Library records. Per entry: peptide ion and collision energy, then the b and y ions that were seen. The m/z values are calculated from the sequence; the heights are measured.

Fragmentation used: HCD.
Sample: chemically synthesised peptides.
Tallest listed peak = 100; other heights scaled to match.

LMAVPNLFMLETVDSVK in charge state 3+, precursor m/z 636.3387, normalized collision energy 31
147.113	69	y1+
245.132	100	b2+
316.169	87	b3+
415.237	26	b4+
448.240	24	y4+
547.309	29	y5+
626.333	51	b6+
648.356	63	y6+
739.417	57	b7+
777.399	63	y7+
886.486	37	b8+
890.483	89	y8+
1021.523	53	y9+
1168.592	35	y10+
1281.676	19	y11+

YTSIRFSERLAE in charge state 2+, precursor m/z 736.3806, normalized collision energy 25
148.060	42	y1+
265.118	19	b2+
352.150	15	b3+
488.283	49	y4+
504.267	12	y8++
570.793	73	b9++
604.325	22	y10++
621.336	23	b5+
627.336	23	b10++
662.854	100	b11++
704.357	29	y6+
851.426	27	y7+
984.479	32	b8+

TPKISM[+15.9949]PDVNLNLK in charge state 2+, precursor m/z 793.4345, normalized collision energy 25
147.113	14	y1+
260.197	13	y2+
327.203	46	b3+
440.287	39	b4+
527.319	12	b5+
663.840	11	b12++
674.354	49	b6+
694.384	100	y12++
720.382	9	b13++
742.911	10	y13++
771.407	61	b7+
912.515	85	y8+
1146.582	41	y10+
1259.666	27	y11+

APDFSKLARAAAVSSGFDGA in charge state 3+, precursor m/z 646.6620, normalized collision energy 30
147.076	30	y2+
169.097	8	b2+
262.103	65	y3+
284.124	12	b3+
409.172	12	y4+
431.193	6	b4+
466.193	4	y5+
518.225	5	b5+
529.293	3	b10++
553.225	2	y6+
564.812	13	b11++
600.330	31	b12++
649.864	39	b13++
693.380	28	b14++
710.881	2	y15++
736.896	19	b15++
754.397	2	y16++
759.404	3	b7+
765.407	100	b16++
830.441	9	b8+
838.941	42	b17++
896.455	21	b18++
924.966	9	b19++
1128.616	3	b11+
1199.653	4	b12+
1298.722	4	b13+
1529.807	3	b16+

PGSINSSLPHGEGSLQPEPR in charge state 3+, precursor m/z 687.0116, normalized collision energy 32
155.081	90	b2+
175.119	40	y1+
242.114	71	b3+
272.172	100	y2+
355.198	20	b4+
370.208	6	y6++
469.241	14	b5+
495.754	24	b10++
498.267	61	y4+
556.273	6	b6+
588.786	9	b12++
603.797	33	y11++
626.326	25	y5+
643.305	48	b7+
652.323	97	y12++
756.389	18	b8+
781.384	34	b16++
795.897	30	y15++
826.442	18	y7+
852.919	70	y16++
883.463	38	y8+
894.432	11	b18++
909.461	21	y17++
952.977	28	y18++
981.487	45	y19++
1012.506	19	y9+
1069.527	94	y10+
1206.586	22	y11+
1303.639	60	y12+

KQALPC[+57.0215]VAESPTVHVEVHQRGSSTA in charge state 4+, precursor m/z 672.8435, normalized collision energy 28
110.071	3	imm(H)
349.686	19	b6++
399.221	22	b7++
434.739	22	b8++
441.282	32	b4+
471.741	5	y9++
499.260	8	b9++
535.609	24	y15+++
538.335	11	b5+
542.776	4	b10++
564.620	15	y16+++
607.634	5	y17+++
631.313	17	y18+++
654.326	19	y12++
664.336	11	y19+++
698.365	60	b6+
703.860	10	y13++
704.362	10	b19+++
750.031	19	y21+++
754.384	7	y14++
797.434	27	b7+
802.911	100	y15++
843.407	12	y8+
846.427	77	y16++
868.471	11	b8+
910.948	72	y17++
946.466	88	y18++
996.001	22	y19++
997.514	11	b9+
1071.518	7	y10+

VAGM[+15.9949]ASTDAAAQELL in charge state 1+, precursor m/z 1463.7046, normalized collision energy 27
375.170	9	b4+
446.207	18	b5+
502.287	8	y4+
533.239	5	b6+
573.324	3	y5+
634.286	5	b7+
715.398	7	y7+
749.313	41	b8+
820.351	61	b9+
830.425	4	y8+
891.388	100	b10+
931.473	7	y9+
962.425	77	b11+
1018.505	9	y10+
1089.542	5	y11+
1090.483	51	b12+
1219.526	92	b13+
1293.599	24	y13+
1332.610	59	b14+

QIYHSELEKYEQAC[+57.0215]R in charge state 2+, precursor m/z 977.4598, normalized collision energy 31
175.119	17	y1+
242.150	29	b2+
335.150	8	y2+
405.213	10	b3+
406.187	12	y3+
534.245	29	y4+
542.272	13	b4+
629.304	8	b5+
663.288	25	y5+
706.827	12	y11++
758.347	13	b6+
775.357	69	y12++
826.351	46	y6+
856.888	84	y13++
871.431	10	b7+
913.431	18	y14++
954.446	53	y7+
1000.473	9	b8+
1083.489	46	y8+
1128.568	4	b9+
1196.573	50	y9+
1325.615	37	y10+
1412.647	100	y11+
1549.706	31	y12+
1712.770	15	y13+

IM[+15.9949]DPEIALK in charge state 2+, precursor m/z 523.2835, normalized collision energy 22
147.113	8	y1+
260.197	5	y2+
261.127	44	b2+
331.234	7	y3+
335.710	1	y6++
376.154	27	b3+
393.224	1	y7++
444.318	4	y4+
466.742	24	y8++
473.206	1	b4+
573.361	1	y5+
602.249	3	b5+
670.413	44	y6+
715.333	5	b6+
785.440	100	y7+
899.454	6	b8+
932.476	26	y8+

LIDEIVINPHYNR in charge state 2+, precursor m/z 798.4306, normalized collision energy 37
175.119	13	y1+
227.175	39	b2+
289.162	12	y2+
342.202	60	b3+
400.694	1	y6++
452.225	20	y3+
457.236	28	y7++
471.245	62	b4+
506.770	1	y8++
584.329	9	b5+
589.284	11	y4+
683.397	4	b6+
685.347	1	y11++
686.337	100	y5+
800.380	67	y6+
913.464	83	y7+
1012.532	96	y8+
1125.616	31	y9+
1254.659	16	y10+
1369.686	39	y11+
1482.770	1	y12+

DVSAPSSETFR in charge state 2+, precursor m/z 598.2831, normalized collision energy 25
175.119	2	y1+
215.103	29	b2+
302.135	11	b3+
322.187	1	y2+
373.172	5	b4+
412.201	52	y7++
423.235	2	y3+
447.719	8	y8++
491.235	3	y9++
540.770	1	y10++
552.278	1	y4+
639.310	3	y5+
726.342	6	y6+
823.394	100	y7+
894.432	9	y8+
981.464	35	y9+

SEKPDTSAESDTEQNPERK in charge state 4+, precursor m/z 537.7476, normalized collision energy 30
265.158	26	y4++
386.209	18	y6++
450.730	17	y7++
473.212	31	b9++
501.254	35	y8++
529.309	49	y4+
531.245	46	y14+++
574.241	47	b11++
602.284	100	y10++
643.352	38	y5+
666.805	59	y11++
702.323	40	y12++
745.840	35	y13++
753.316	23	b14++